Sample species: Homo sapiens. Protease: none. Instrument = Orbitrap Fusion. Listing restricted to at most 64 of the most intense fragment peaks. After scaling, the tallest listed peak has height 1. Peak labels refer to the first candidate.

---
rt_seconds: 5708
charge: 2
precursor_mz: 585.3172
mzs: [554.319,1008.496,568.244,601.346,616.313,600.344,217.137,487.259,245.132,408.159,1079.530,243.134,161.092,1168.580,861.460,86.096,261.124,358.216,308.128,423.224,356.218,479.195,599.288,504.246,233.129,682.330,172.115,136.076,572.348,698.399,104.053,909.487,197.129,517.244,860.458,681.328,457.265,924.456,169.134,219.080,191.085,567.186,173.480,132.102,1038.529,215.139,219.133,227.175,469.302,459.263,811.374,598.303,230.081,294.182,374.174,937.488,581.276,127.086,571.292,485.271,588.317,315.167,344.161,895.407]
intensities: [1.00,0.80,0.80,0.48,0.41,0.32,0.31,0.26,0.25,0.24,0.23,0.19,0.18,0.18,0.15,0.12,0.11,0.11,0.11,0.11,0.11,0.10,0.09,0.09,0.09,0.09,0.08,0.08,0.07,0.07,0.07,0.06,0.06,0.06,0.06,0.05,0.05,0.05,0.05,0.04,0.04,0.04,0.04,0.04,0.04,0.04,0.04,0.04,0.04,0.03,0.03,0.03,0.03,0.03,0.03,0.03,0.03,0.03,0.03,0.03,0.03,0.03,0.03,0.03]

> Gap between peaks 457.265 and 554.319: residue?
Subtraction gives 97.054, which matches the residue mass of proline (P) (97.053).

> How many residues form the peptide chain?
11 amino acid residues.

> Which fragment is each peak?
86.096	immonium L/I
104.053	immonium M
132.102	y1
243.134	y2-H2O
294.182	internal-VPP
315.167	internal-SNL
423.224	internal-PPVE
457.265	y4
517.244	b5
554.319	y5
588.317	a6
598.303	b6-H2O
599.288	b6-NH3
616.313	b6
909.487	b9
1038.529	b10

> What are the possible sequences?
1) AMSNLVPPVEL (prob. 99%)
Apparently also in the isolation window: MLLEIPYM[Oxidation]AA, 2+, precursor 584.29. Ions: y2 161.092, b2 245.132, y3 308.128, b3 358.216, b4 487.259, y5 568.244, b5 600.344, y6 681.328, b7 860.458